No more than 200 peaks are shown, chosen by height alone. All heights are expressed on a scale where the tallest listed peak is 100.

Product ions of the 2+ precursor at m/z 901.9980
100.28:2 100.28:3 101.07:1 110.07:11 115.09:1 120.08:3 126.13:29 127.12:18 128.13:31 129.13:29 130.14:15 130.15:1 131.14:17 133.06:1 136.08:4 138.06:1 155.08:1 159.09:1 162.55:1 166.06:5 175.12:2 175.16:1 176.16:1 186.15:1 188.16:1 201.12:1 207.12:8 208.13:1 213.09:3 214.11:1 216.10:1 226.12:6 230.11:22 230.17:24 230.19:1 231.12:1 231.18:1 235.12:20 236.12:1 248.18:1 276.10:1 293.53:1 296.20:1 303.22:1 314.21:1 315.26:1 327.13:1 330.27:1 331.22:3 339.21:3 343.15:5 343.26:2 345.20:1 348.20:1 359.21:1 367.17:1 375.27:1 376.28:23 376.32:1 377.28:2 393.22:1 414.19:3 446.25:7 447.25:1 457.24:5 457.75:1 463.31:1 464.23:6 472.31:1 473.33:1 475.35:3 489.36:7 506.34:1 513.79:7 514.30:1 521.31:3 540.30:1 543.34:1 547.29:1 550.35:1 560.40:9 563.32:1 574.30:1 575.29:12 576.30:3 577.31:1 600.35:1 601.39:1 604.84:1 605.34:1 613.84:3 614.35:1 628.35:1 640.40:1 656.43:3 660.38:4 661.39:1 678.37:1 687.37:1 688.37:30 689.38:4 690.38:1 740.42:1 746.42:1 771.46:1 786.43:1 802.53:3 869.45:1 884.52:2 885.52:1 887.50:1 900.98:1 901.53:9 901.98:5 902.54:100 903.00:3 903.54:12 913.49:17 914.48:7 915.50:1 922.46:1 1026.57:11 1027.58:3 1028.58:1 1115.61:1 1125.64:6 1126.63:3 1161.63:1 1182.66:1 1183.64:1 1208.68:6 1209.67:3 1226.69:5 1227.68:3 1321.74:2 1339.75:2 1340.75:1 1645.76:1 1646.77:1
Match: (tmt)-TDELPQLVTLPHPN - confident
Modified residues: a TMT 6/10/11-plex tag on the N-terminus
Molecular formula: C78[13C]4H132N19[15N]O25
Calculated monoisotopic mass: 1801.9777 Da
Mass error: +2.1 ppm
Share of listed intensity explained: 57%
Protein: Fibronectin (FN1, P02751)
Protein positions: 2082-2095
Specificity: one end was not made by the enzyme
Fragment annotation: y1 133.06 | y2 230.11 | y3 367.17 | y4 464.23 | y6 678.37 | y10 1115.61 | b1 331.22 | b2 446.25 | b3 575.29 | b4 688.37 | b6 913.49 | b7 1026.57 | b8 1125.64 | b9 1226.69 | b10 1339.75 | y2-NH3 213.09 | b9-H2O 1208.68 | b10-H2O 1321.74 | a1 303.22 | a3 547.29 | a4 660.38 | internal-VT 201.12 | internal-PH-CO 207.12 | internal-PQ 226.12 | internal-PH 235.12 | internal-LPQ 339.21 | internal-LPH 348.20 | Q immonium 101.07 | H immonium 110.07 | cleaved tag 230.17 | reporter ion 126.13 | reporter ion 127.12 | reporter ion 128.13 | reporter ion 129.13 | reporter ion 130.14 | reporter ion 131.14 | internal-PH-CO iso1 208.13 | y2 iso1 231.12 | cleaved tag iso1 231.18 | internal-PH iso1 236.12 | b2 iso1 447.25 | b4 iso1 689.38 | b4 iso2 690.38 | b6 iso1 914.48 | b7 iso1 1027.58 | b7 iso2 1028.58 | b9-H2O iso1 1209.67 | b10 iso1 1340.75

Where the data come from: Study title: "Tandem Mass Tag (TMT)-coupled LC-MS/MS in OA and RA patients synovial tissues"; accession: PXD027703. The sample analysed here came from Homo sapiens. Sample conditions: run type: fraction series; material: synovial tissue; mixed groups: rheumatoid arthritis pools and osteoarthritis pools; extract: high pH reversed-phase peptide fraction. For digestion, trypsin was used. Tandem mass spectra were obtained on Q Exactive by means of HCD fragmentation.